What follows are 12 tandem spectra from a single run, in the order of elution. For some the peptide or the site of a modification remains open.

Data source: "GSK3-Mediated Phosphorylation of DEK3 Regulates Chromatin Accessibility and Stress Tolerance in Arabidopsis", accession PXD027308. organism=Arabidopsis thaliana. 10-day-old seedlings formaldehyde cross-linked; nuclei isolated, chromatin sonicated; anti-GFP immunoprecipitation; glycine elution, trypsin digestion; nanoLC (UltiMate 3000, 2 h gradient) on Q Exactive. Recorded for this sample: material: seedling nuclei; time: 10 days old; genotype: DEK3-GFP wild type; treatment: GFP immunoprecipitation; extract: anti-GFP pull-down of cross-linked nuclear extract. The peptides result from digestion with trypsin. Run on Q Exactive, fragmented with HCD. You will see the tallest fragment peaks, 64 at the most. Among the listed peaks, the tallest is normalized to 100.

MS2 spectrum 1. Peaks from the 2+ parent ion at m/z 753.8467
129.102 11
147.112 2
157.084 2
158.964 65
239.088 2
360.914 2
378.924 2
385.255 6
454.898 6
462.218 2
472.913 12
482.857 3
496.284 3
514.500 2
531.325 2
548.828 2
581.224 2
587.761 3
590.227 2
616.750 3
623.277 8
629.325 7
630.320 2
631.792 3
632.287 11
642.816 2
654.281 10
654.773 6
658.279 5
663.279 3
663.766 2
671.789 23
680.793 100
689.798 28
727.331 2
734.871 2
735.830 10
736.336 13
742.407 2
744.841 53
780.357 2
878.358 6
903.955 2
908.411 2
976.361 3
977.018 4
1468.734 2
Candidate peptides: not identified

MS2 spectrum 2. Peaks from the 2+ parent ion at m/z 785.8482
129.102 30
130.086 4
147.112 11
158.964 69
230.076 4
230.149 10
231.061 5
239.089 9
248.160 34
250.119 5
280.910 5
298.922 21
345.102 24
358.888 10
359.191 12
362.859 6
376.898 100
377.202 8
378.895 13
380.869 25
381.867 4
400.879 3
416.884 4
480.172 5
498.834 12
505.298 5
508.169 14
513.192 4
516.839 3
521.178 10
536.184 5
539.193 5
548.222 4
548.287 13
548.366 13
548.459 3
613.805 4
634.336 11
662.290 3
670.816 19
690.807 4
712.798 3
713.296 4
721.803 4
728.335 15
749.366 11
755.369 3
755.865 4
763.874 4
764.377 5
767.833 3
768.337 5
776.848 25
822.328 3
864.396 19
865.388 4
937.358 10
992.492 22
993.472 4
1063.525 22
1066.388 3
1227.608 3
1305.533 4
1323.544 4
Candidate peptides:
1. DN[Deamidated]NYAKDDEKETK (98%)
Elemental formula: C64H99N17O29; Intensity explained: 47%
Matched peaks: 248.16 -> y2, 129.10 -> y1-H2O, 776.85 -> p-H2O(2+), 345.10 -> b3, 1063.53 -> y9, 992.49 -> y8, 670.82 -> y11(2+), 864.40 -> y7, 728.34 -> y12(2+), 508.17 -> b4, 359.19 -> y3-H2O, 147.11 -> y1, 749.37 -> y6, 634.34 -> y5, 937.36 -> b8, 230.15 -> y2-H2O, 377.20 -> y3, 231.06 -> b2, 505.30 -> y4, 480.17 -> a4, 1305.53 -> b11-H2O, 713.30 -> b12(2+) isotope, 230.08 -> internal-N[Deamidated]N, 1323.54 -> b11, 613.81 -> y10(2+), 130.09 -> y1-NH3, 822.33 -> b7, 712.80 -> b12(2+), 1066.39 -> b9

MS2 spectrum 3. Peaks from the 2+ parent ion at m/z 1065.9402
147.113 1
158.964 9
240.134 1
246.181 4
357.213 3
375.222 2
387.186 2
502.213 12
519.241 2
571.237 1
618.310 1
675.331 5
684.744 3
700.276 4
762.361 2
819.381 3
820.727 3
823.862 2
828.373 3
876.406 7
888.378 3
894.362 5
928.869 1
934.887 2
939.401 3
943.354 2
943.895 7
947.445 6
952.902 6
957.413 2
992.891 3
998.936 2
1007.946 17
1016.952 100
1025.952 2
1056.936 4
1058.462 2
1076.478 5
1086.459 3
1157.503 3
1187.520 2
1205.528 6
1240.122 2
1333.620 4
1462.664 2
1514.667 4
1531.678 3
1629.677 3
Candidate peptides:
1. KEEDS[Phospho]EKEEAGGSGGGEEVK (99%)
Elemental formula: C81H132N23O42P; Intensity explained: 82%
Matched peaks: 1016.95 -> p-H3PO4(2+), 502.21 -> b4, 943.90 -> b19-H3PO4(2+), 876.41 -> y10, 952.90 -> y19-H3PO4(2+), 947.45 -> y11, 1205.53 -> y13, 1076.48 -> y12, 675.33 -> y7, 894.36 -> b18-H3PO4(2+), 1056.94 -> p-H2O(2+), 246.18 -> y2, 700.28 -> b6-H3PO4, 1333.62 -> y14, 1629.68 -> y16, 1157.50 -> b10-H3PO4, 357.21 -> y3-H2O, 1086.46 -> b9-H3PO4, 888.38 -> y18-H3PO4(2+), 992.89 -> b19(2+), 819.38 -> y9, 828.37 -> b7-H3PO4, 1531.68 -> y16-H3PO4, 375.22 -> y3, 957.41 -> b8-H3PO4, 1058.46 -> y12-H2O, 387.19 -> b3, 1187.52 -> y13-H2O, 1462.66 -> y15, 762.36 -> y8, 943.35 -> b18(2+), 823.86 -> y17-H3PO4(2+), 147.11 -> y1, 571.24 -> b5-H3PO4, 618.31 -> y6, 240.13 -> b2-H2O

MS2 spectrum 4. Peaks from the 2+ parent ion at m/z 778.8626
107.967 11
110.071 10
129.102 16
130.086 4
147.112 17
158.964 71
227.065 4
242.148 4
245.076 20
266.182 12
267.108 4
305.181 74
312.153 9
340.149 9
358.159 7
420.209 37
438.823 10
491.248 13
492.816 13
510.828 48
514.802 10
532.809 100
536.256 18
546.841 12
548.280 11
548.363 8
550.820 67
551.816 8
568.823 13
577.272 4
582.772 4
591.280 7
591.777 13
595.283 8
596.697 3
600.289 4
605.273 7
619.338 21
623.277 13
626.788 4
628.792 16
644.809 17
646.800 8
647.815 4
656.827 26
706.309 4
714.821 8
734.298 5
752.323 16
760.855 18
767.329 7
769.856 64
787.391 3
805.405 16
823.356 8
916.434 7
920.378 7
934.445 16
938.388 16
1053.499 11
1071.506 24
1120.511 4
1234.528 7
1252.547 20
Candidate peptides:
1. EDIQHEADKAN[Deamidated]GTK (99%)
Elemental formula: C63H101N19O27; Intensity explained: 52%
Matched peaks: 305.18 -> y3, 769.86 -> p-H2O(2+), 420.21 -> y4, 656.83 -> y12(2+), 1071.51 -> y10, 619.34 -> y6, 1252.55 -> b11, 245.08 -> b2, 536.26 -> y10(2+), 147.11 -> y1, 934.45 -> y9, 938.39 -> b8, 752.32 -> b6, 805.41 -> y8, 129.10 -> y1-H2O, 591.78 -> y11-NH3(2+), 491.25 -> y5, 623.28 -> b5, 1053.50 -> y10-H2O, 110.07 -> immonium H, 340.15 -> b3-H2O, 595.28 -> a5, 823.36 -> b7, 916.43 -> y9-H2O, 605.27 -> b5-H2O, 920.38 -> b8-H2O, 591.28 -> y11-H2O(2+), 1234.53 -> b11-H2O, 358.16 -> b3, 130.09 -> y1-NH3, 600.29 -> y11(2+), 267.11 -> internal-HE, 227.07 -> b2-H2O, 647.82 -> y12-H2O(2+), 242.15 -> internal-IQ, 787.39 -> y8-H2O

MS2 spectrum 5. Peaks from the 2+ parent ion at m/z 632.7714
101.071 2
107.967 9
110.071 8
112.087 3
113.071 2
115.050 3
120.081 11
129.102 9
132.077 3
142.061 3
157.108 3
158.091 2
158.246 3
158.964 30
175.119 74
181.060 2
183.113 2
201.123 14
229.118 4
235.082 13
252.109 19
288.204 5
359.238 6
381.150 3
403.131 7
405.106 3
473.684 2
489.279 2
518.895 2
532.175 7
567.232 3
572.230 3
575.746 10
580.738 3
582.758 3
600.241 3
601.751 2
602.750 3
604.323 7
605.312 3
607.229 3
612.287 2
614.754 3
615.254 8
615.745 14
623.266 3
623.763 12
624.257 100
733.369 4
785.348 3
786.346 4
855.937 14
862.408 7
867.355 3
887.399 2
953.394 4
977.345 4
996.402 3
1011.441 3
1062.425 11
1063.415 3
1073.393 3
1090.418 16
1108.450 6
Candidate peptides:
1. NHEEEMNALR + a sodium ion in place of a proton (+21.982 Da) (site open) (90%)
Matched peaks: 624.26 -> p-NH3(2+), 175.12 -> y1, 252.11 -> b2, 1090.42 -> b9, 235.08 -> b2-NH3, 623.76 -> p-H2O(2+), 1062.43 -> a9, 575.75 -> y9(2+), 110.07 -> immonium H, 862.41 -> y7, 532.18 -> b4, 403.13 -> b3, 604.32 -> y5, 359.24 -> y3, 288.20 -> y2, 733.37 -> y6, 977.35 -> b8, 996.40 -> y8-NH3, 112.09 -> immonium R-NH3, 157.11 -> y1-H2O, 567.23 -> y9-NH3(2+), 1073.39 -> b9-NH3, 158.09 -> y1-NH3

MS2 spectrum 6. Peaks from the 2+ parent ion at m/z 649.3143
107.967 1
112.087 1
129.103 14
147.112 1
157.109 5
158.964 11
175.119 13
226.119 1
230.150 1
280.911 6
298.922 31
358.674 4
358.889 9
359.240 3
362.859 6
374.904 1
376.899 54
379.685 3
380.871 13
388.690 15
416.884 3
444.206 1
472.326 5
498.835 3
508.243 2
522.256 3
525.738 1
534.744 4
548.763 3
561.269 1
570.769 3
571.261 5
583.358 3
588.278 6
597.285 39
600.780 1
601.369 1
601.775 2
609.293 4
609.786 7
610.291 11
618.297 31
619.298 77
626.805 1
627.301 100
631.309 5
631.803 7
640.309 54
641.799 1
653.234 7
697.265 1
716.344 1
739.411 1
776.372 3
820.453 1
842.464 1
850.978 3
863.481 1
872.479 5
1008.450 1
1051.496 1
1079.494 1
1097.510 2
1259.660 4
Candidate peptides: no confident match

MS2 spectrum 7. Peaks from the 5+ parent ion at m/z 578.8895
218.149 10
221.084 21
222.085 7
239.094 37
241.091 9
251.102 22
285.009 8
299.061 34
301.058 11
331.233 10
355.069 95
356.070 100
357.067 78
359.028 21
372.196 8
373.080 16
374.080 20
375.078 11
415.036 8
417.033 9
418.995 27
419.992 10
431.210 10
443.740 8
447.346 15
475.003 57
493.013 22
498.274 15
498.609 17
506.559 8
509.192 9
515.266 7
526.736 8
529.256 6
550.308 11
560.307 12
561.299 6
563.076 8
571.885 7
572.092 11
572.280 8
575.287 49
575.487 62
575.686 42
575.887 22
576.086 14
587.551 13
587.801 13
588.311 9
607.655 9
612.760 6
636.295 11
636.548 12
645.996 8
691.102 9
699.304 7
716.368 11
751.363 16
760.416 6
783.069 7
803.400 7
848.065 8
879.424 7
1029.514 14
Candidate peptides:
1. EDGNKPGKEDGN[Deamidated]GVHVVKPGDTVNDIAK (40%)
2. EDGN[Deamidated]KPGKEDGNGVHVVKPGDTVNDIAK (15%)
These differ only in where the modification sits.
Matched peaks under the best match: 575.49 -> p-NH3(5+), 575.29 -> p-H2O(5+), 575.69 -> p-NH3(5+) isotope, 575.89 -> p-NH3(5+) 2nd isotope, 498.61 -> y14(3+) isotope, 498.27 -> y14(3+), 576.09 -> p-NH3(5+) 3rd isotope, 1029.51 -> y10, 560.31 -> y5, 550.31 -> y16(3+), 218.15 -> y2, 331.23 -> y3, 607.66 -> y18(3+), 526.74 -> b10-H2O(2+), 372.20 -> y7-NH3(2+), 646.00 -> y19(3+), 515.27 -> y10(2+), 783.07 -> y23(3+), 760.42 -> y7, 612.76 -> b12-H2O(2+)

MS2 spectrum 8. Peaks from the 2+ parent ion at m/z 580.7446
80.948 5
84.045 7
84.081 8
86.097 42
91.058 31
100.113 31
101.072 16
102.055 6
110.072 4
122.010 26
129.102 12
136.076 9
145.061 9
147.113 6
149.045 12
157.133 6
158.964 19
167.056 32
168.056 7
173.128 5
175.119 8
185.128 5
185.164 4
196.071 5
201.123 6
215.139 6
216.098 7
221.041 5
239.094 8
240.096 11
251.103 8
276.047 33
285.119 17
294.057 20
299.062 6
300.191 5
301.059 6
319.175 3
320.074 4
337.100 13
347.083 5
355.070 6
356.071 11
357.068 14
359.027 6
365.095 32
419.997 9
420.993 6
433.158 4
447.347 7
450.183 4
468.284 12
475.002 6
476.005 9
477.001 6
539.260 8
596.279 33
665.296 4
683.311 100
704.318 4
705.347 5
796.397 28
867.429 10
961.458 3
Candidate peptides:
1. GSC[+45.9877]AISGGYGSR (90%)
Matched peaks: 683.31 -> y7, 86.10 -> immonium L/I, 596.28 -> y6, 276.05 -> b3-H2O, 365.10 -> b4, 796.40 -> y8, 294.06 -> b3, 337.10 -> a4, 867.43 -> y9, 136.08 -> immonium Y, 145.06 -> b2, 539.26 -> y5, 175.12 -> y1, 157.13 -> internal-AI-CO, 201.12 -> internal-IS, 221.04 -> internal-C[+45.9877]A, 347.08 -> b4-H2O, 185.13 -> internal-AI, 173.13 -> internal-IS-CO, 665.30 -> y7-H2O, 319.18 -> y3

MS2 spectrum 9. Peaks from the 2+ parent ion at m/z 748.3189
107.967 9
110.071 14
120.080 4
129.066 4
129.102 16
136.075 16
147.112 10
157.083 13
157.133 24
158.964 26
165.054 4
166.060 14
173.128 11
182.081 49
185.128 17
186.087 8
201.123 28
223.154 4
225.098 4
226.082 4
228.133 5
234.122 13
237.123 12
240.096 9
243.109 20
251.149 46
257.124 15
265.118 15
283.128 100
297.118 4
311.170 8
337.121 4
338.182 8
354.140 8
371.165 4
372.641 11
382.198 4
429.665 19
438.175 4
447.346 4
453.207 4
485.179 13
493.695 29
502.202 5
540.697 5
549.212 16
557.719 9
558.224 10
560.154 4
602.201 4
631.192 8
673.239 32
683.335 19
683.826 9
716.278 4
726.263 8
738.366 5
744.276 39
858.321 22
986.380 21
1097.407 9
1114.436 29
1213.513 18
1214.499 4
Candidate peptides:
1. IHSDC[+45.9877]AANQQVTY (90%)
Taxon: Homo sapiens
Matched peaks: 283.13 -> y2, 182.08 -> y1, 251.15 -> b2, 744.28 -> b7, 673.24 -> b6, 1114.44 -> b10, 493.70 -> b9(2+), 201.12 -> internal-VT, 858.32 -> b8, 986.38 -> b9, 243.11 -> internal-NQ, 429.67 -> b8(2+), 1213.51 -> b11, 549.21 -> b10-NH3(2+), 136.08 -> immonium Y, 265.12 -> y2-H2O, 257.12 -> internal-QQ, 110.07 -> immonium H, 485.18 -> b9-NH3(2+), 372.64 -> b7(2+), 173.13 -> internal-VT-CO, 558.22 -> b10(2+) isotope, 557.72 -> b10(2+), 1097.41 -> b10-NH3, 338.18 -> b3, 726.26 -> b7-H2O, 186.09 -> internal-AN, 228.13 -> internal-QV, 337.12 -> b6(2+), 382.20 -> y3, 453.21 -> b4, 223.15 -> a2, 371.17 -> internal-NQQ, 225.10 -> internal-HS, 602.20 -> b5, 716.28 -> a7

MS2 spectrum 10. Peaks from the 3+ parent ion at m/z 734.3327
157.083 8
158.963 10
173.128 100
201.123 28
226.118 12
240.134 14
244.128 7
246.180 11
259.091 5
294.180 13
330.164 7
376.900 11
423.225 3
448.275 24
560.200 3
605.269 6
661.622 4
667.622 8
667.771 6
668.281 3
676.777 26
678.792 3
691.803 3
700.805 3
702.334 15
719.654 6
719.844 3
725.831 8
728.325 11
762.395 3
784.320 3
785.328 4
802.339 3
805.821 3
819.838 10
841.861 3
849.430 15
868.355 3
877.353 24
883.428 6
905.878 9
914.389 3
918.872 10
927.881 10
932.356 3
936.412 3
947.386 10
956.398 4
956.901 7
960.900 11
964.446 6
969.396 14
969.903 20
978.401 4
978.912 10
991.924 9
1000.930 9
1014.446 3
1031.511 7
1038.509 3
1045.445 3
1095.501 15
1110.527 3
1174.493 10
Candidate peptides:
1. SIEEENVPTTVDSGAADTTVK and a potassium ion in place of a proton (+37.956 Da), position not fixed by the fragments (40%)
Matched peaks: 173.13 -> a2, 201.12 -> b2, 448.28 -> y4, 849.43 -> y9, 728.33 -> p-H2O(3+), 246.18 -> y2, 1000.93 -> y19(2+), 991.92 -> y19-H2O(2+), 667.62 -> y19(3+), 330.16 -> b3, 691.80 -> y14-H2O(2+), 784.32 -> b7-NH3, 762.40 -> y8, 936.41 -> y18(2+), 700.81 -> y14(2+)

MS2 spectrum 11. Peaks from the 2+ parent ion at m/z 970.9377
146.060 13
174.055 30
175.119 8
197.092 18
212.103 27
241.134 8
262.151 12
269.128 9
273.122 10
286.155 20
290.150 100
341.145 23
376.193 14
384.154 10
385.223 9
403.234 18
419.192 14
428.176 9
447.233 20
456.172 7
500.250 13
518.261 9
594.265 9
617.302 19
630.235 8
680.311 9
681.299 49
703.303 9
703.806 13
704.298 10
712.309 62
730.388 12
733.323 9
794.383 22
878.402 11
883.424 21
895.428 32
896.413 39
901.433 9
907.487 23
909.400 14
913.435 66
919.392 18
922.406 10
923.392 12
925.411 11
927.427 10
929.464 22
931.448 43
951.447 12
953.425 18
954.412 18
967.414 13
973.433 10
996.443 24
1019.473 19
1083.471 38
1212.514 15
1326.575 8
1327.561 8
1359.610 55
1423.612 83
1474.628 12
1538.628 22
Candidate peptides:
1. VW[Trp->Kynurenin]LDPNESSDISM[Oxidation]ANSR (85%)
Elemental formula: C79H125N23O32S; Intensity explained: 58%
Matched peaks: 290.15 -> b2, 1423.61 -> y13, 712.31 -> y13(2+), 1359.61 -> y13-CH4SO, 681.30 -> y6, 1083.47 -> y10, 212.10 -> internal-PN, 996.44 -> y9, 341.15 -> internal-PNE, 794.38 -> y7, 1538.63 -> y14, 447.23 -> y4, 1019.47 -> y10-CH4SO, 617.30 -> y6-CH4SO, 403.23 -> b3, 1212.51 -> y11, 376.19 -> y3, 909.40 -> y8, 419.19 -> internal-W[Trp->Kynurenin]LD, 500.25 -> b4-H2O, 703.81 -> y13-H2O(2+) isotope, 262.15 -> y2, 730.39 -> y7-CH4SO, 927.43 -> b8-H2O, 680.31 -> y13-CH4SO(2+), 385.22 -> b3-H2O, 703.30 -> y13-H2O(2+), 518.26 -> b4, 428.18 -> internal-PNES, 594.27 -> y5, 630.24 -> internal-PNESSD, 175.12 -> y1, 456.17 -> internal-DPNE

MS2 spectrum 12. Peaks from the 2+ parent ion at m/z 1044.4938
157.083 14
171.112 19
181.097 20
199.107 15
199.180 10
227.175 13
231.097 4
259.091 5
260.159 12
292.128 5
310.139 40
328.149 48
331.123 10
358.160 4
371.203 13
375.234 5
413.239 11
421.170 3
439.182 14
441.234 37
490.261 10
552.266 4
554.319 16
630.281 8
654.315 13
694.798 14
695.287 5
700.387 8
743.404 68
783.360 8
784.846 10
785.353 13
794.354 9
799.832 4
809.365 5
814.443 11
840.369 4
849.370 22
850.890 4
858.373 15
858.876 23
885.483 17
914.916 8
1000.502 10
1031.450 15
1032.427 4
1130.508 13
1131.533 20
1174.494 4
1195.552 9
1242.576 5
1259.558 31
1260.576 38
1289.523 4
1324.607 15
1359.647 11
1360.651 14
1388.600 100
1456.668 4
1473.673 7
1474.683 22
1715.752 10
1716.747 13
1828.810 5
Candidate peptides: none found